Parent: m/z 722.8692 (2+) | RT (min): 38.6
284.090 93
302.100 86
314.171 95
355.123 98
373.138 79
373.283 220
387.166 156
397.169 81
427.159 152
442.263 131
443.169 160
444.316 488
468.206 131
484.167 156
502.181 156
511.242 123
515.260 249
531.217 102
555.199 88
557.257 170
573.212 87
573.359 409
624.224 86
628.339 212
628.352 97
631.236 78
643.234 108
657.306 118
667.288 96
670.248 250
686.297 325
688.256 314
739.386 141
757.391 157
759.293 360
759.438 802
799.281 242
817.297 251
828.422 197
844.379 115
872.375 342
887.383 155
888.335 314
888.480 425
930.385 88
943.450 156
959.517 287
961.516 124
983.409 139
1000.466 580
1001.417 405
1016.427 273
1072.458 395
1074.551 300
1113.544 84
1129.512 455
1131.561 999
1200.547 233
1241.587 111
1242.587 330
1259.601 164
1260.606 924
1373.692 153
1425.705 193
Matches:
  ALEGDAEWEAKIL	99%
Modified residues: none
Molecular formula: C65H101N15O22
Mass error: -0.5 ppm
Bond coverage: 11 of 12
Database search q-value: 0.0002
Residues the ladder does not order: none
Fragment assignments: 314.17: b(3); 373.28: y(3); 387.17: internal-AEW; 442.26: internal-EAKI; 444.32: y(4); 468.21: b(5)-H2O; 515.26: internal-WEAK; 557.26: b(6); 573.36: y(5); 686.30: b(7); 759.44: y(6); 844.38: a(8); 872.38: b(8); 888.48: y(7); 959.52: y(8); 983.41: b(9)-H2O; 1001.42: b(9); 1072.46: b(10); 1074.55: y(9); 1113.54: y(10)-H2O; 1131.56: y(10); 1200.55: b(11); 1242.59: y(11)-H2O; 1260.61: y(11); 1373.69: y(12)

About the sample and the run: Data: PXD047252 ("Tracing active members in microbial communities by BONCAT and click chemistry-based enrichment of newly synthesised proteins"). Organisms in this study: Saccharomyces cerevisiae and Escherichia coli str. K-12 substr. W3110. The study develops a workflow to enrich newly synthesised proteins labelled by BONCAT (azidohomoalanine) using click chemistry and streptavidin affinity capture for metaproteomics. It was tested on a mixture of AHA-labelled E. coli shifted from glucose to lactose and unlabelled yeast. It was then applied to a laboratory biogas reactor community shifted from glucose to ethanol. Recorded for this sample: extract: newly synthesised protein eluate (amino acid-blocked streptavidin beads). Proteolysis: trypsin. The instrument was Bruker Daltonics timsTOF series.